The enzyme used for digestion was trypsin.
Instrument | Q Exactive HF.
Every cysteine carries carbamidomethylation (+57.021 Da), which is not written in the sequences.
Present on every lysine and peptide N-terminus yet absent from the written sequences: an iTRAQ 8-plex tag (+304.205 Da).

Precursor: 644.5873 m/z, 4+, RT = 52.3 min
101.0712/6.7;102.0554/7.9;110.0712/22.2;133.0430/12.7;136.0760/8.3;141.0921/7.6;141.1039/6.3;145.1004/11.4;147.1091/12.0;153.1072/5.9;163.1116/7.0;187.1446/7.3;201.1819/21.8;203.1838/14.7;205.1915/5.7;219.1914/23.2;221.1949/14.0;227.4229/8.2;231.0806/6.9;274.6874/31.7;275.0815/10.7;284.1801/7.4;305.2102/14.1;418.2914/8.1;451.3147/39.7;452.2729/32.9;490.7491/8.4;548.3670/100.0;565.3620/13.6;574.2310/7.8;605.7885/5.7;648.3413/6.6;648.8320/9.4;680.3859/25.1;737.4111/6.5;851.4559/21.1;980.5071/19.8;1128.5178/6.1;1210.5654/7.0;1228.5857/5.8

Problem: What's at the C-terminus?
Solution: Lysine, symbol K.

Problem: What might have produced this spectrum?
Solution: FLDGNEM(+15.99)TLADCNLLPK, 99%

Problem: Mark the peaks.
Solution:
451.31	y1
548.37	y2
274.69	y2++
452.27	b1
565.36	b2
680.39	b3
737.41	b4
851.46	b5
980.51	b6
1228.59	b8
1210.57	b8-H2O
275.08	CN internal
102.06	Imm-E
133.04	Imm-C(cam)
305.21	whole tag

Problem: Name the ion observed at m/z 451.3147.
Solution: The ion y1 accounts for m/z 451.3147: the last residue (K), charge 1+.

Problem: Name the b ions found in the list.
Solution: b1, b2, b3, b4, b5, b6 and b8.

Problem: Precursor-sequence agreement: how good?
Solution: Compared with the calculated m/z (644.5894), the error amounts to -3.2 ppm.

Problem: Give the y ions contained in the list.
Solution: y1 and y2.